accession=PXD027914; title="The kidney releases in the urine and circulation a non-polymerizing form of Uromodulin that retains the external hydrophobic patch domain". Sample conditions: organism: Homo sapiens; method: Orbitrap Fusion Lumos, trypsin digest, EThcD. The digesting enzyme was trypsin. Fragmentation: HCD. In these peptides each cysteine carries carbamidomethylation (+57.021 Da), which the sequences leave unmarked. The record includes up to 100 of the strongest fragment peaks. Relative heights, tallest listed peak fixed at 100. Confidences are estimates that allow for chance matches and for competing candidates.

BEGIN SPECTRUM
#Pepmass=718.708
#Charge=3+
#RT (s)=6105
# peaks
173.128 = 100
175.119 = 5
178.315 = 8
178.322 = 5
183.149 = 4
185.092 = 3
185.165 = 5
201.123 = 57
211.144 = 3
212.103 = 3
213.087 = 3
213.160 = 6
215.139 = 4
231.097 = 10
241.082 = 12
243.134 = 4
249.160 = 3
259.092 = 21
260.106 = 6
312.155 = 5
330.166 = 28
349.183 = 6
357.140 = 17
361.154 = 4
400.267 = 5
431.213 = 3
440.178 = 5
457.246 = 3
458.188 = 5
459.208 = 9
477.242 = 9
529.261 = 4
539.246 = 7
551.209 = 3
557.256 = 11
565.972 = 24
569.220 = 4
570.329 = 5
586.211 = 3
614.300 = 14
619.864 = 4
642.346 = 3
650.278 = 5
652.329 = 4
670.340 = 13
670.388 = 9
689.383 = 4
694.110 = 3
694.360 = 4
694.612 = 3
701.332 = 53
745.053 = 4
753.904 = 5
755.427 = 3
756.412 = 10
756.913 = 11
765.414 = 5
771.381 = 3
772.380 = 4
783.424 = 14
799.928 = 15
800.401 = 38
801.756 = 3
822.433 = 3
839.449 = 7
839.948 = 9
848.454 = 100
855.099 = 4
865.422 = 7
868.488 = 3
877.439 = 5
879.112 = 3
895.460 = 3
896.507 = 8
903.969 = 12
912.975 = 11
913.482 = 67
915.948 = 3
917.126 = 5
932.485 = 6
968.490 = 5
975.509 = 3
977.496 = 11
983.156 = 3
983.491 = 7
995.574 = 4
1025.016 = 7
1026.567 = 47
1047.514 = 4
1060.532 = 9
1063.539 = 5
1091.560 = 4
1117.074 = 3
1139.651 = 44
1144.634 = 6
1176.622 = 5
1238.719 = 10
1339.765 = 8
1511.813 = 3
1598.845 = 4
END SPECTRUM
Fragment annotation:
a2	173.13
y1	175.12
int PS	185.09
int VL-CO	185.17
b2	201.12
int VL	213.16
int LE-CO	215.14
int EE-CO	231.10
int EE-H2O	241.08
int LE	243.13
int EE	259.09
b3-H2O	312.16
b3	330.17
y3	349.18
int PSGD	357.14
a4	431.21
y8++	457.25
int PSGDT	458.19
b4	459.21
y4	477.24
int PSGDTV	557.26
y10++	570.33
y5	614.30
y11++	619.86
y12++	670.39
y6	701.33
y14++	756.41
y14++ isotope	756.91
y15++	799.93
y7	800.40
y16-NH3++	839.95
y16++	848.45
y17-H2O++	903.97
y17++	912.98
y8	913.48
y18-H2O++	968.49
y18++	977.50
y9	1026.57
y10	1139.65
y11	1238.72
y12	1339.77
y14	1511.81
y15	1598.85
Proposed sequence: SLEEPSGDTVLLLVSHQSSR (very high, 99%)
Chemical formula: C91H152N26O34 | Explained intensity: 73% | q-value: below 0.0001 | Order not fixed by the main ion series: S1-L2, G7-D8